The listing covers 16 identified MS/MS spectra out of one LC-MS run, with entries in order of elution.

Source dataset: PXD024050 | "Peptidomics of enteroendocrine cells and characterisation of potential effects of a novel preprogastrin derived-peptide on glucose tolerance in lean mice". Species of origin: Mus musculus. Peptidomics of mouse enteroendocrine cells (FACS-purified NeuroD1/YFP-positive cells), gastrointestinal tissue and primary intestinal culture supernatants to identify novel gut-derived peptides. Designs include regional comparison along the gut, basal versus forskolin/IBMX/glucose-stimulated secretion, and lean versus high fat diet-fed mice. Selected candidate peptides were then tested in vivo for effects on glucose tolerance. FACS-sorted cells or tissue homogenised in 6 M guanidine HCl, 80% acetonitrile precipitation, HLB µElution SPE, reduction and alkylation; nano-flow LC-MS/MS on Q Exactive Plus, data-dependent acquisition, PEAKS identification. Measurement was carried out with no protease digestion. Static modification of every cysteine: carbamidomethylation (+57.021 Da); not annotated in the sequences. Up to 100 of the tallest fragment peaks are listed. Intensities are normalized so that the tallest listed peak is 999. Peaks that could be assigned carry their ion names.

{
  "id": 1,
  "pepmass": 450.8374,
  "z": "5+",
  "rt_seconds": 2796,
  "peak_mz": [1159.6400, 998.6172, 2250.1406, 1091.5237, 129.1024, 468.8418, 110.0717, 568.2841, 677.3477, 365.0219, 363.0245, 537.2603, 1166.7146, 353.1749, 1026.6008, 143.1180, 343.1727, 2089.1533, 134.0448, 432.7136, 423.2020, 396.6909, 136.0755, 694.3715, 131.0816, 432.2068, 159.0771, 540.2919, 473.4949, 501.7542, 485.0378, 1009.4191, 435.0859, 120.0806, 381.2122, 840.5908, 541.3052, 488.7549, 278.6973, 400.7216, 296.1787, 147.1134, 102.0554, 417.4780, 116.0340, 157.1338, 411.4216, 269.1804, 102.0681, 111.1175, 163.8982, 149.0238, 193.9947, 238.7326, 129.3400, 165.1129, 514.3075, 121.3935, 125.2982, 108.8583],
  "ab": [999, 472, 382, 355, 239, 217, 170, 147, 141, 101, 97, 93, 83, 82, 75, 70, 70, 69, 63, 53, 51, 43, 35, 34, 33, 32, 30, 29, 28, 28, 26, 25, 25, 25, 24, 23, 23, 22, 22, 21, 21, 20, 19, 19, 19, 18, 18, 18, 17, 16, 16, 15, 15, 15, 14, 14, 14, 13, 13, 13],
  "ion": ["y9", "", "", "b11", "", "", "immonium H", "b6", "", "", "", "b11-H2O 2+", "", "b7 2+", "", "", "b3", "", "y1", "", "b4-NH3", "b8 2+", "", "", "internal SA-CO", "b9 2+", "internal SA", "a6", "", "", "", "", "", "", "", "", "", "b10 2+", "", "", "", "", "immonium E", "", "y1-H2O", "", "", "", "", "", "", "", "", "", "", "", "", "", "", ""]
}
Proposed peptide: GREPGAHSALDTREEKRLLD
Estimated probability: 90%

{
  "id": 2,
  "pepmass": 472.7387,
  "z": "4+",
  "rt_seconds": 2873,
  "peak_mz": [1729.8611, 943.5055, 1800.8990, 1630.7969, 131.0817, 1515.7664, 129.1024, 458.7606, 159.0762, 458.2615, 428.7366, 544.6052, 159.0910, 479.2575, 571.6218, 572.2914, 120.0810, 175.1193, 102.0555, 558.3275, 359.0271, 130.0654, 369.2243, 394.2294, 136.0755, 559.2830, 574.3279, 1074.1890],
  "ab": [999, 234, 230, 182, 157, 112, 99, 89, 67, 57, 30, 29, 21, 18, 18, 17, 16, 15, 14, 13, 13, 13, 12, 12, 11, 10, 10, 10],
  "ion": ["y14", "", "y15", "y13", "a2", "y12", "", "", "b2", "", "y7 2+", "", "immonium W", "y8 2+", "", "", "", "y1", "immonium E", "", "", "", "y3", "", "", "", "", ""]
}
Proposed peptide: SAVDRSEWTETTRPPR
Estimated probability: 99%

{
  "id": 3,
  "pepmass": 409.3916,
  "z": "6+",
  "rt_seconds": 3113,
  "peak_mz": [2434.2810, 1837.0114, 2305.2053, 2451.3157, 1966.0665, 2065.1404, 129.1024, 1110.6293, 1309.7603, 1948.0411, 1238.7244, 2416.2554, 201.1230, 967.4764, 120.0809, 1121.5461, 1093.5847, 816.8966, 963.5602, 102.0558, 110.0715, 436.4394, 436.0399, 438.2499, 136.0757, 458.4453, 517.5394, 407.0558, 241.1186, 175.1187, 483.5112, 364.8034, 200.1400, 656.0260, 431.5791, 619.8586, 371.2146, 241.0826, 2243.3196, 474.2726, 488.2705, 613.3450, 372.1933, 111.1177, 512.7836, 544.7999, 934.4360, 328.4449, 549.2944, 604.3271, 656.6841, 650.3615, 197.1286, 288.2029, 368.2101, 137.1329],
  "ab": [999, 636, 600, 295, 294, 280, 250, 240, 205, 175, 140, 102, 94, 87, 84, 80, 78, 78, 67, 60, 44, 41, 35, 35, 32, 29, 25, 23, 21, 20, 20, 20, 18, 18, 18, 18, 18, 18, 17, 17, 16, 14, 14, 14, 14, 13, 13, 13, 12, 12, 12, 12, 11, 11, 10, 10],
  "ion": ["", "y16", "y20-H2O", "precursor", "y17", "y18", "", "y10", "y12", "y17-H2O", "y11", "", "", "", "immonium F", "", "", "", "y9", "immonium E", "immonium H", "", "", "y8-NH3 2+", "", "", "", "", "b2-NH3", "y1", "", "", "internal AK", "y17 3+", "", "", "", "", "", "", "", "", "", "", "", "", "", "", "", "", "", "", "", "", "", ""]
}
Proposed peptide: KEEVEFRSHAKFAGPRPRGPR
Estimated probability: 90%

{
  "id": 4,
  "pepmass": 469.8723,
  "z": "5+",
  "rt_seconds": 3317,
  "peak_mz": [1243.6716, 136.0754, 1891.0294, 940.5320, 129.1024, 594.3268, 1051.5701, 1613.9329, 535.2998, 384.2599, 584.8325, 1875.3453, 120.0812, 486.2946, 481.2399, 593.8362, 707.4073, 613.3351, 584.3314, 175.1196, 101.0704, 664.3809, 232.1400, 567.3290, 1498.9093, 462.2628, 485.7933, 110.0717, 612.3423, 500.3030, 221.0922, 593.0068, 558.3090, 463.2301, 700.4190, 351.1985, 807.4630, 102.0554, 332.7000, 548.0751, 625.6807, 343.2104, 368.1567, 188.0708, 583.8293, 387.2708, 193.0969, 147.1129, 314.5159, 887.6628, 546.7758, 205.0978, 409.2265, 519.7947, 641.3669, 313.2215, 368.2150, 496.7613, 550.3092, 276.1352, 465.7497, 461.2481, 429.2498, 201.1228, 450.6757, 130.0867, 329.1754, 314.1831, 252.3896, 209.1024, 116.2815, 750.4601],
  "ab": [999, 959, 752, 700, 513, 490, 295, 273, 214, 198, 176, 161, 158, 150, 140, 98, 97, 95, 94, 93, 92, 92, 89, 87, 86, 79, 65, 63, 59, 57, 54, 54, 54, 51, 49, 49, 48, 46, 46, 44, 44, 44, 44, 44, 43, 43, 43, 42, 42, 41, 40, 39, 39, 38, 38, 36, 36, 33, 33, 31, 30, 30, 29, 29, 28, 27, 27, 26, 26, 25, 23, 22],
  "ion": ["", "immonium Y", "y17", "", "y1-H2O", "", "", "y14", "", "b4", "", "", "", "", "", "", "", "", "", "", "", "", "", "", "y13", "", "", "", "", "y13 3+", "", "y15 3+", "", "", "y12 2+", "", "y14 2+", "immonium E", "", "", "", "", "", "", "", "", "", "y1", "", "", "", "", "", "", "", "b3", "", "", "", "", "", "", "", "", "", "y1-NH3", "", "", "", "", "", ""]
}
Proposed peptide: KALAAGGYDVEKNNSRIKLGLK
Estimated probability: 90%

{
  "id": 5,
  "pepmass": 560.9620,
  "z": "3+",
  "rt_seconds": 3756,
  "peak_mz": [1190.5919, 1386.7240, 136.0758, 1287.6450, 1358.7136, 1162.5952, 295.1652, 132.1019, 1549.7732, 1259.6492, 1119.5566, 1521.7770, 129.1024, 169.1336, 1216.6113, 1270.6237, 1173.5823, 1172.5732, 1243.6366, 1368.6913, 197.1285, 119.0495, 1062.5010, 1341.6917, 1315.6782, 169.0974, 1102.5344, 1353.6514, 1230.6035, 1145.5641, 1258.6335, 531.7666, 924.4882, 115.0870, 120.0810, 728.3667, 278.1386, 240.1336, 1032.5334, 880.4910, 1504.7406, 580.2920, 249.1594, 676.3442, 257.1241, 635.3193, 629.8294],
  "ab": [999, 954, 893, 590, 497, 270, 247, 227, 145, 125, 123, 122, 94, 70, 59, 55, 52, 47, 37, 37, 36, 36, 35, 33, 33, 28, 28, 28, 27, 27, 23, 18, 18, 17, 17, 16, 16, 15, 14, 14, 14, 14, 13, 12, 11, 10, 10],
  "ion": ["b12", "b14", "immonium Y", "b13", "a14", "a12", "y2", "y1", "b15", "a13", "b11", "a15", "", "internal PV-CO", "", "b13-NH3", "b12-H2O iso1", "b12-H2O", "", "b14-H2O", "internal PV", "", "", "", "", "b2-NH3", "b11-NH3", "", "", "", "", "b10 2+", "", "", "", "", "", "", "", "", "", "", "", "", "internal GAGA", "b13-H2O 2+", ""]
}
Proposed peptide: KGNYSERVGAGAPVYL
Estimated probability: 90%

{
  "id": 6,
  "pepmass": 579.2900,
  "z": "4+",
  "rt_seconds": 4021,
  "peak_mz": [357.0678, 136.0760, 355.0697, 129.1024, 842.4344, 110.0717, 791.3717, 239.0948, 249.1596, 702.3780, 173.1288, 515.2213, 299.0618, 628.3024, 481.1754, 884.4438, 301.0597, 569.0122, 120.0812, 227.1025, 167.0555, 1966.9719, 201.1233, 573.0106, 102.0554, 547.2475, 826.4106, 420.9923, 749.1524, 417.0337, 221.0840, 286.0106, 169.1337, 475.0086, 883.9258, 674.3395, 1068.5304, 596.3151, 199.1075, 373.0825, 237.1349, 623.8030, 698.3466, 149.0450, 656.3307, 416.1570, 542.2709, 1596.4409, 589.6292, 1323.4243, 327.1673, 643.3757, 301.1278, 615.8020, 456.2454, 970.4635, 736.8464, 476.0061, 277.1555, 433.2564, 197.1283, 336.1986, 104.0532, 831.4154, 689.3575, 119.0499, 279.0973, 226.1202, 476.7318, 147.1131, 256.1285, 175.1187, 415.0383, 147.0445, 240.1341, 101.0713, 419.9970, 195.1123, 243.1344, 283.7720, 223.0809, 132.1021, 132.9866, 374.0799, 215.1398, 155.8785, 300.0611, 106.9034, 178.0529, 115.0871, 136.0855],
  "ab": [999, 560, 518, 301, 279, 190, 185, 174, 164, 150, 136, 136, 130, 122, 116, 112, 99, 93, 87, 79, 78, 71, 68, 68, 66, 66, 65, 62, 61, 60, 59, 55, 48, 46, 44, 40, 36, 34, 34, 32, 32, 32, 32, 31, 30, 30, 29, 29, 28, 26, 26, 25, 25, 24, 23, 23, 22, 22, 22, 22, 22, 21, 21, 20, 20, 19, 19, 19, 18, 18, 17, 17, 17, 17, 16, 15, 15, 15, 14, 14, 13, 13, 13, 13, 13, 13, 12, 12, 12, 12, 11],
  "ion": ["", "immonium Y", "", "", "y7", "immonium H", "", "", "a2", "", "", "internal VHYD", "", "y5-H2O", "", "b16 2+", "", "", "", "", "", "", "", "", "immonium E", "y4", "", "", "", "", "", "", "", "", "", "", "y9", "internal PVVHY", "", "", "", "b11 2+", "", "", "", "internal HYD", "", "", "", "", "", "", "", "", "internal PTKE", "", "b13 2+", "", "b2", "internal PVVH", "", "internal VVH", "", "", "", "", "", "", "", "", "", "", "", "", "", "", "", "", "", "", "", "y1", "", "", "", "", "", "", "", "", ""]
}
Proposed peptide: YLERGGDPTKEPEPVVHYDI
Estimated probability: 90%

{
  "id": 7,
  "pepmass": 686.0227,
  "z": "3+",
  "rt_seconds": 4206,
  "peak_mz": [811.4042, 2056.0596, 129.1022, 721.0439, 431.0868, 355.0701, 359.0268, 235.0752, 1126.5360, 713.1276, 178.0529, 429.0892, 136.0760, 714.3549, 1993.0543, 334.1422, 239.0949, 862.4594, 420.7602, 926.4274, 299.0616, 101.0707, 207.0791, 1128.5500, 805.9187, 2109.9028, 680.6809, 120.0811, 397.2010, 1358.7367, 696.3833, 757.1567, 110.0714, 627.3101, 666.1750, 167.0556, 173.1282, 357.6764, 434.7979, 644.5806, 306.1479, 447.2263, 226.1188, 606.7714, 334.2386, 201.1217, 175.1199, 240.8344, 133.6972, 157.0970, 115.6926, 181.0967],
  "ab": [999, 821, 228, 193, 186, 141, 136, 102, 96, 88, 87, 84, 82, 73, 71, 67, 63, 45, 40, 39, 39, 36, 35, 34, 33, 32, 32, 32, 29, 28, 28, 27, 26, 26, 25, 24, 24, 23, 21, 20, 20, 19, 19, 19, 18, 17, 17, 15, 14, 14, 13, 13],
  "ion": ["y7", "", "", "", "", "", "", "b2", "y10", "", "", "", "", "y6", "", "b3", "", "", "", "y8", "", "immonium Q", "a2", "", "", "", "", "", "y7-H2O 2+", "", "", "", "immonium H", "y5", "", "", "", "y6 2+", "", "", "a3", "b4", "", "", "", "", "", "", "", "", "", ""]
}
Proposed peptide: M[+15.9949]SVLKNLQSLDPSHRISD
Estimated probability: 90%

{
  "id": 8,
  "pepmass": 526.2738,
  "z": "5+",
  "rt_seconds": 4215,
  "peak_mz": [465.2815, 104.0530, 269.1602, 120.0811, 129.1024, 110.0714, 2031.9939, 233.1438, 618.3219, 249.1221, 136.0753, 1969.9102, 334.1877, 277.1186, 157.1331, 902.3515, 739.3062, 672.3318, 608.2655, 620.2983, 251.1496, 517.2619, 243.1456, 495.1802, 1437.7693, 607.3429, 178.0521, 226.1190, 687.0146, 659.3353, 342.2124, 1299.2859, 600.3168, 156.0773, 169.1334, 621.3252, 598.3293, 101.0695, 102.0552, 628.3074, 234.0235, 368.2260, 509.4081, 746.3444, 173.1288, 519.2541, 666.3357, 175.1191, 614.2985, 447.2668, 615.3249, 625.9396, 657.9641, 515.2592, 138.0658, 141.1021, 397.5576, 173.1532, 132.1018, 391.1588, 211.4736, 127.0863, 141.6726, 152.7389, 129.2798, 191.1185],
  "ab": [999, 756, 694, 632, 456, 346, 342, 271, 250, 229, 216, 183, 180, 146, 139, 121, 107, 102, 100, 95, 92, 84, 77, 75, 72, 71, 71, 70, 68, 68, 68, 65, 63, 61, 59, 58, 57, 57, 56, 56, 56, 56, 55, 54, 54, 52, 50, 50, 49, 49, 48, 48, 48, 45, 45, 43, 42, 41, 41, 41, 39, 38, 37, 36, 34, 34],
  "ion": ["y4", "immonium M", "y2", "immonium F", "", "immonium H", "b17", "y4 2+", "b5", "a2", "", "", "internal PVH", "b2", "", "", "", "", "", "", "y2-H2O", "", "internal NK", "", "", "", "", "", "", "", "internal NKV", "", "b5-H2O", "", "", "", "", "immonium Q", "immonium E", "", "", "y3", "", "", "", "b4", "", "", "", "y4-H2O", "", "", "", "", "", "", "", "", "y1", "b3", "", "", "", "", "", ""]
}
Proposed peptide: FENKVPEKQKLFQEDNGMPVHL
Estimated probability: 90%

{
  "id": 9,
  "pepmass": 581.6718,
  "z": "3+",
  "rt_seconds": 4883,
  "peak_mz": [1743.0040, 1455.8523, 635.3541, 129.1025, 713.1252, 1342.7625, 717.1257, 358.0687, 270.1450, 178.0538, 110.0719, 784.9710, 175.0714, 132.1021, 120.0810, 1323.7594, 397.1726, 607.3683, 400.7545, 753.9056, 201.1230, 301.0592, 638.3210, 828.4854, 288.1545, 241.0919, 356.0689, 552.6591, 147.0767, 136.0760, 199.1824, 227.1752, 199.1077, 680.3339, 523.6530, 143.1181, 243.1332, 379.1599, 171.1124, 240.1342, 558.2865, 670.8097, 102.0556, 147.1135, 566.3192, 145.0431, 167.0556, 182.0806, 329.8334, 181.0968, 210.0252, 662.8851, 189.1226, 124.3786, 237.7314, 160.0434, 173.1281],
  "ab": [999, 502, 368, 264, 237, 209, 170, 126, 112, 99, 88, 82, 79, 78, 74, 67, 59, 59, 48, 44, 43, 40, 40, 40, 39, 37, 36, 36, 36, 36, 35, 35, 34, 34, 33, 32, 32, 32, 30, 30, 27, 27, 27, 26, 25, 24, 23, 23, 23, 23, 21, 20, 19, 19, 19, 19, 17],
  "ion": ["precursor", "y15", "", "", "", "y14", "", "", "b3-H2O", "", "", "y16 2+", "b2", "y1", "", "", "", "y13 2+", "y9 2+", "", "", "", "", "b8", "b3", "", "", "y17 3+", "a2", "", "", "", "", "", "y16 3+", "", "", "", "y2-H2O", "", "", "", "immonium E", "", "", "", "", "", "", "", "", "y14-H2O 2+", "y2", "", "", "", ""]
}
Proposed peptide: SSLLEKGLDGAKKAVGGL
Estimated probability: 90%

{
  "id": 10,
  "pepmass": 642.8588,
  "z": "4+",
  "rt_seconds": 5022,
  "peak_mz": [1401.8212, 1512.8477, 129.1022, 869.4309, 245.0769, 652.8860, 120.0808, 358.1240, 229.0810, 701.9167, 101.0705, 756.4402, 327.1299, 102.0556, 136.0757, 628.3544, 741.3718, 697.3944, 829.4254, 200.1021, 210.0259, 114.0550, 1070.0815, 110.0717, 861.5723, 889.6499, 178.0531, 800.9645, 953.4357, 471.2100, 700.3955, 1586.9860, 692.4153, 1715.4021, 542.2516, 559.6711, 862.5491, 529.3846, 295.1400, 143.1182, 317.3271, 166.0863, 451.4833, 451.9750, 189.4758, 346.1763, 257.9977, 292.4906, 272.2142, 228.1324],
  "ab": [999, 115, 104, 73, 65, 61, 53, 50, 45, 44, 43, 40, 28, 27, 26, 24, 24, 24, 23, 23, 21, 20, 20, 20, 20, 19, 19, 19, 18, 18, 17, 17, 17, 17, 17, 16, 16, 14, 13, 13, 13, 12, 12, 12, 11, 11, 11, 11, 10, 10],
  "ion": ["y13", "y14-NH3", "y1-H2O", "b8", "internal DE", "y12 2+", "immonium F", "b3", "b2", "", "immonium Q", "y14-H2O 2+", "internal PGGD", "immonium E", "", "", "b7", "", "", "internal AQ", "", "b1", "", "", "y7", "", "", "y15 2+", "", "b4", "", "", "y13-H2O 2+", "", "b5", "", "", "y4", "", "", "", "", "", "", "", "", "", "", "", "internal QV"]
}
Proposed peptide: [+42.0106]-ADEIAKAQVAQPGGDTIFGKIIRK
Estimated probability: 99%

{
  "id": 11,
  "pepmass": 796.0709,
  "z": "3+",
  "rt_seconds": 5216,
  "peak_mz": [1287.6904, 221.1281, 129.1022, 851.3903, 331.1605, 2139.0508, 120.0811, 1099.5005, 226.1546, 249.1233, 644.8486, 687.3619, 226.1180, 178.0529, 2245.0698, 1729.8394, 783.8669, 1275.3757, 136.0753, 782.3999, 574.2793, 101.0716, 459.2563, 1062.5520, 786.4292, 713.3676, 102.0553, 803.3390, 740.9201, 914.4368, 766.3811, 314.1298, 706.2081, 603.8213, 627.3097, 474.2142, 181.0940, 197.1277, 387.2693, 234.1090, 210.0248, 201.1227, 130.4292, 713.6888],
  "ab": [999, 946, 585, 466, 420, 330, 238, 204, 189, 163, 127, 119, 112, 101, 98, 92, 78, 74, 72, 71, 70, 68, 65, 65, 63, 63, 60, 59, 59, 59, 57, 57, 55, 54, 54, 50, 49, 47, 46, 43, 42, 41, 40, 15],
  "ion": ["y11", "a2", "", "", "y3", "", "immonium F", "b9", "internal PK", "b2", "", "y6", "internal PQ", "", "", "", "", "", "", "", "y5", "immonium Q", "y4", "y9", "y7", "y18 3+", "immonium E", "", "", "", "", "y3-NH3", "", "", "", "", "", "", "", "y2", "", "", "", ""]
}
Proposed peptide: TFPTFKFDDPKFEVIDKPQS
Estimated probability: 90%

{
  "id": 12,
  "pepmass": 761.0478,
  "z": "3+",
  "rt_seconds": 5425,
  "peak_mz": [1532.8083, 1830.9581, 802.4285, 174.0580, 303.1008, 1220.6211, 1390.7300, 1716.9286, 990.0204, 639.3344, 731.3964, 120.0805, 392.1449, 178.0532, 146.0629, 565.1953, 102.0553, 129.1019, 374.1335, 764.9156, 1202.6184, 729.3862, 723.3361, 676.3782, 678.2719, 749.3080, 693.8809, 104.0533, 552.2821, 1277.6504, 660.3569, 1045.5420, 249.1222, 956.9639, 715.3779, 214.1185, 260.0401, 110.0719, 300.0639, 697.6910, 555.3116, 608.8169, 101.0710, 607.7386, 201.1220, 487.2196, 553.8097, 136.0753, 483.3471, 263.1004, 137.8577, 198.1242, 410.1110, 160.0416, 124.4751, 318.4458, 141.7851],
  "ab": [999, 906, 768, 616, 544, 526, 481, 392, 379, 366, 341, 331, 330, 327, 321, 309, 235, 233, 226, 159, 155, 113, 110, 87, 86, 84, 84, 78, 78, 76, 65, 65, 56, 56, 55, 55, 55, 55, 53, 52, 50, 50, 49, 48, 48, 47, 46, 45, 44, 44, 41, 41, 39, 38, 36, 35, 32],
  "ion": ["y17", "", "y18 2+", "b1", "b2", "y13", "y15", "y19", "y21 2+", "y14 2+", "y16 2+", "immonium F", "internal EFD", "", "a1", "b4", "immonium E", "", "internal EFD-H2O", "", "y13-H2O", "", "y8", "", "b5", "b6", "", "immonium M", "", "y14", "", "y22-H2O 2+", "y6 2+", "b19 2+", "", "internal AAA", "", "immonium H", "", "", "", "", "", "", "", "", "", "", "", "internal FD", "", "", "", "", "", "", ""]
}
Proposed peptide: [+42.0106]-MEFDLAAALGPGSKKPEGAGHVG
Estimated probability: 99%

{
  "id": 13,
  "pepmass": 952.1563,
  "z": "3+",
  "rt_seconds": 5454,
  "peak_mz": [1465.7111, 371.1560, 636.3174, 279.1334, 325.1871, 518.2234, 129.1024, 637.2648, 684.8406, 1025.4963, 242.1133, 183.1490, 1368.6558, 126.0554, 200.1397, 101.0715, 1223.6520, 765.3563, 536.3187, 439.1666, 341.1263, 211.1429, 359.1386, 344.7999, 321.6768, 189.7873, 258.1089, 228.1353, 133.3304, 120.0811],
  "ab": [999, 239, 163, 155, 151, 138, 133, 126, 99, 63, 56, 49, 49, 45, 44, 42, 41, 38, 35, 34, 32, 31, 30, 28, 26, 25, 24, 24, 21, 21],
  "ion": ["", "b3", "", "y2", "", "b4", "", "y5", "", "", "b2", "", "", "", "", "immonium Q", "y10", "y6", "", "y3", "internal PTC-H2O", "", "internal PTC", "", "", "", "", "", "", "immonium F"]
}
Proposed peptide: [+42.0106]-AQEFVNCKIQSGKVVVFIKPTCPY
Estimated probability: 90%

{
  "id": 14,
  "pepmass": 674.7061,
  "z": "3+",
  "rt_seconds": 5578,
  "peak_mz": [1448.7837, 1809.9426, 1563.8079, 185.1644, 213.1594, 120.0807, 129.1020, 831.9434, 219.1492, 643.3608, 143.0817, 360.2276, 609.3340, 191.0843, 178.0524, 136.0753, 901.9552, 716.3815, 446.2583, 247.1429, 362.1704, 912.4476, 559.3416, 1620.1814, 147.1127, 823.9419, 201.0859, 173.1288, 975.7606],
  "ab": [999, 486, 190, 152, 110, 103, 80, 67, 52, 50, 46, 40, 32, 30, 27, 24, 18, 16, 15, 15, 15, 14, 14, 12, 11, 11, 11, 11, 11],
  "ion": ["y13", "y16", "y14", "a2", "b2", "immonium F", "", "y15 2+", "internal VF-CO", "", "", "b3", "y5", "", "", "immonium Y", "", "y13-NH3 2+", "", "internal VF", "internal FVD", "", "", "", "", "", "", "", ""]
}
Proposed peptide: IVFVDPSLTVRADITGRY
Estimated probability: 90%

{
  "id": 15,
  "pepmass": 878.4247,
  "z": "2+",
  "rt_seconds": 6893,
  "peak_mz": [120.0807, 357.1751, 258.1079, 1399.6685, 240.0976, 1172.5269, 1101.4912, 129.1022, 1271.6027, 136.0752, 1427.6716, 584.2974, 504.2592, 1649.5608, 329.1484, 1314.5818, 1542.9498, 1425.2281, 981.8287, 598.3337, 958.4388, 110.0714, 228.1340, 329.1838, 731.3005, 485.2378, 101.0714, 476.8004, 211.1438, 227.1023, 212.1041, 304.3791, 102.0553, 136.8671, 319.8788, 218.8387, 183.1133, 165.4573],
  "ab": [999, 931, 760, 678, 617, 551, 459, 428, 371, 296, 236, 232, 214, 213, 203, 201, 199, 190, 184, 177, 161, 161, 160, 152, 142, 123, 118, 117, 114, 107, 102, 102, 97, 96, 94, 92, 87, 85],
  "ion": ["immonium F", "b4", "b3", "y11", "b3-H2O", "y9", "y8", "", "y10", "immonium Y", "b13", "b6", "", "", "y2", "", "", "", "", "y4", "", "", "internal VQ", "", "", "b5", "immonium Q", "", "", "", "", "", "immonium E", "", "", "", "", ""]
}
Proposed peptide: [+42.0106]-ASGVQVADEVCRIFY
Estimated probability: 99%

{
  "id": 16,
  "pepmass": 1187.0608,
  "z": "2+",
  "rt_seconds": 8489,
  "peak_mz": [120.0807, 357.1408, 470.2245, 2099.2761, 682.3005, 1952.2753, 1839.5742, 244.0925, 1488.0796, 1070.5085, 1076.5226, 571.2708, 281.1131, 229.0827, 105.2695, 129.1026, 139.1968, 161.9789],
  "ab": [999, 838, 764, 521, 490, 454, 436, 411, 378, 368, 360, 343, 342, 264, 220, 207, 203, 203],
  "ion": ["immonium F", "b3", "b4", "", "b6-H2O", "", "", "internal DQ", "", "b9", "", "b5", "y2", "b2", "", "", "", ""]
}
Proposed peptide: [+42.0106]-ADQLTEEQIAEFKEAFSLFD
Estimated probability: 90%